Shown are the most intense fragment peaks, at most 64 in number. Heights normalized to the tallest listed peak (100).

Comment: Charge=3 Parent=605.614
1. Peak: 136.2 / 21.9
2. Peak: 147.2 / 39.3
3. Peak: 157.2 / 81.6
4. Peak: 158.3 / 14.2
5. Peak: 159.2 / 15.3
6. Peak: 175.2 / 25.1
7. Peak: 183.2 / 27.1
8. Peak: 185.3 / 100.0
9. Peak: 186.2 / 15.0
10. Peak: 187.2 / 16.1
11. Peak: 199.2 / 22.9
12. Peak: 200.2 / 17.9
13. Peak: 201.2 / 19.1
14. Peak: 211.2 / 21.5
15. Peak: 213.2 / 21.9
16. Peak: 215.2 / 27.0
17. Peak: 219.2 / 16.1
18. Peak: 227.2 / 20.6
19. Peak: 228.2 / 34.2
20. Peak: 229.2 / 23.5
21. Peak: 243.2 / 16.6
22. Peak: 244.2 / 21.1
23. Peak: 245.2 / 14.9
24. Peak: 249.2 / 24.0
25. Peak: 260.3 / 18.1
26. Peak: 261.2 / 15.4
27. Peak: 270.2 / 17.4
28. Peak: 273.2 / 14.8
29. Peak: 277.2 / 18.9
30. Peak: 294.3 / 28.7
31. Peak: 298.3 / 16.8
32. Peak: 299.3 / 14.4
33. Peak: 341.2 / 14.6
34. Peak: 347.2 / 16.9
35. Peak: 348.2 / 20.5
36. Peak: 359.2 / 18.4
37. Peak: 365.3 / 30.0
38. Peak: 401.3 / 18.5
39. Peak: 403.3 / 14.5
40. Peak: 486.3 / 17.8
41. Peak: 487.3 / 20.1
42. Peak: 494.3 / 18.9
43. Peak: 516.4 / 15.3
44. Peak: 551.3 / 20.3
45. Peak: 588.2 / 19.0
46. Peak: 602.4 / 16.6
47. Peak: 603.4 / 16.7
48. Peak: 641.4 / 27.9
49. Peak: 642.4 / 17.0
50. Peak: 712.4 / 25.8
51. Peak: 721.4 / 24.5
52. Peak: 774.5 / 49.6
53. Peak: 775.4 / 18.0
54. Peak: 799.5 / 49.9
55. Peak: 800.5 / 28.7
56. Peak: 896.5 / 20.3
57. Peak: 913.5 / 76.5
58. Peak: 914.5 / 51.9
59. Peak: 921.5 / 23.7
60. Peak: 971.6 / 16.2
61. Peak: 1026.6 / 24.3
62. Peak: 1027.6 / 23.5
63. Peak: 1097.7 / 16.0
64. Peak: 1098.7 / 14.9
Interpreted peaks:
| m/z | ion |
|---|---|
| 147.2 | y1 +K |
| 260.3 | y2 +L |
| 487.3 | y4 +QV |
| 602.4 | y5 +D |
| 774.5 | y7 +GD |
| 921.5 | y8 +F |
| 347.2 | b3 +MNT |
| 494.3 | b4 +F |
| 551.3 | b5 +G |
| 243.2 | y2-NH3 |
| 228.2 | b2-H2O |
| 359.2 | y3 or y6++ |
| 775.4 | y7 13C |
Assignment: MNTFGDEVFGDDQVLK (confidence 0.99)
Molecular formula: C79H119N19O28S | Monoisotopic mass: 1813.8193 Da | Share of listed intensity explained: 20% | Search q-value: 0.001 | From protein: Laminin subunit gamma-1 (LOC409474, A0A7M7MQZ9) | Observed mass: 1813.820 Da | Order not fixed by the main ion series: M1-T3, D6-V8, G10-D11, Q13-V14

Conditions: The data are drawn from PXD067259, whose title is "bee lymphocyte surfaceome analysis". Organism of origin: Apis mellifera. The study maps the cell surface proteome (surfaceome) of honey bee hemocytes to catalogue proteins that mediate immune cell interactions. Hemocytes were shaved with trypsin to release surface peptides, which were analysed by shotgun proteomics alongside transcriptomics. Sample conditions: material: hemocytes; extract: cell-surface tryptic shaving peptides. Enzymatic digestion was performed using trypsin. The instrument was Orbitrap Exploris 240, and the fragmentation method was HCD. Fragment tolerance: 0.5 m/z.